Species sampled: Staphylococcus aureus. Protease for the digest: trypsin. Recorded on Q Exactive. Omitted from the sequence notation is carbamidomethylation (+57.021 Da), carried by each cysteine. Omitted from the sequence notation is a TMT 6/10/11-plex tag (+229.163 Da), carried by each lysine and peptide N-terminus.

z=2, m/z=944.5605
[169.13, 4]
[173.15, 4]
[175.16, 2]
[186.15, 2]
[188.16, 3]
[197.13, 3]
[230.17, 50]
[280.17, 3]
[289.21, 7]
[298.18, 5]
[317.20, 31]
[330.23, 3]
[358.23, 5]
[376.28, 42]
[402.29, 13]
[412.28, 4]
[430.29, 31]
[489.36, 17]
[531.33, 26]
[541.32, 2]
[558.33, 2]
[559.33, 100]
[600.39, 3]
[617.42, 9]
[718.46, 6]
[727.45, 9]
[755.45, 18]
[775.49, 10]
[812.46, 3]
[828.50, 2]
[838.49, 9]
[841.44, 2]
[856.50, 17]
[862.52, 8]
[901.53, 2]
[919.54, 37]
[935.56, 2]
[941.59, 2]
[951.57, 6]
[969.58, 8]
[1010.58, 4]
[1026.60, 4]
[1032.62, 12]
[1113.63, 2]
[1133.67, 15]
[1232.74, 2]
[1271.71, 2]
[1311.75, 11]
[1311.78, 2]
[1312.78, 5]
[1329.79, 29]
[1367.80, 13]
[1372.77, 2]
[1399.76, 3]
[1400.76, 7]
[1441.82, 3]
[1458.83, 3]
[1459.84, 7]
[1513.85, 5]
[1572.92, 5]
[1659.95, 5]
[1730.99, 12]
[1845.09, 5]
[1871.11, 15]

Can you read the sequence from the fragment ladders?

The neutral mass calculated from the precursor m/z 944.5605 and charge 2+ is 1887.106 Da.

y ions: C-terminus first, starting mass water plus a proton (19.018):
y1 376.28: +357.26 = K(+229.16)
y2 489.36: +113.08 = L/I
y3 617.42: +128.06 = Q
y4 718.46: +101.04 = T
y5 775.49: +57.03 = G
y6 862.52: +87.03 = S
y7 919.54: +57.02 = G
y8 1032.62: +113.08 = L/I
y9 1133.67: +101.05 = T
y10 1232.74: +99.07 = V
y11 1329.79: +97.05 = P
y12 1458.83: +129.04 = E
What remains between the final y ion and the whole peptide (MH+)? 429.28 = a mass that would fit L/I + S, or T + V, after taking off the terminal +229.16

Reading from the N-terminal end, the b series starts at a proton (1.007):
b1 317.20: +316.19 = S with the terminal +229.16
b2 430.29: +113.09 = L/I
b3 559.33: +129.04 = E
b5 755.45: +196.12 = a mass that would fit P + V
b6 856.50: +101.05 = T
b7 969.58: +113.08 = L/I
b8 1026.60: +57.02 = G
b9 1113.63: +87.03 = S
b11 1271.71: +158.08 = a mass that would fit A + S, or G + T
b12 1399.76: +128.05 = Q
From the last b ion to the whole peptide (MH+, less water): 470.34 = a mass that would fit K(+229.16) + L/I

The peptide matched here is SLEPVTIGSGTQIK; its mass is calculated as 1887.108 Da. Note that the steps do not separate L from I.

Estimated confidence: high, 99%
Fragment assignments:
559.33: b3
230.17: cleaved tag
376.28: y1
919.54: y7
317.20: b1
430.29: b2
1329.79: y11
531.33: a3
755.45: b5
489.36: y2
856.50: b6
1133.67: y9
402.29: a2
1032.62: y8
775.49: y5
617.42: y3
727.45: a5
838.49: b6-H2O
862.52: y6
969.58: b7
289.21: a1
718.46: y4
951.57: b7-H2O
298.18: int. PVT
412.28: b2-H2O
169.13: int. PV-CO
1026.60: b8
280.17: int. PVT-H2O
1458.83: y12
1399.76: b12
197.13: int. PV
600.39: y3-NH3
1271.71: b11
828.50: a6
1232.74: y10
941.59: a7
901.53: y7-H2O
935.56: precursor-H2O++
541.32: b3-H2O
1113.63: b9
1311.78: y11-H2O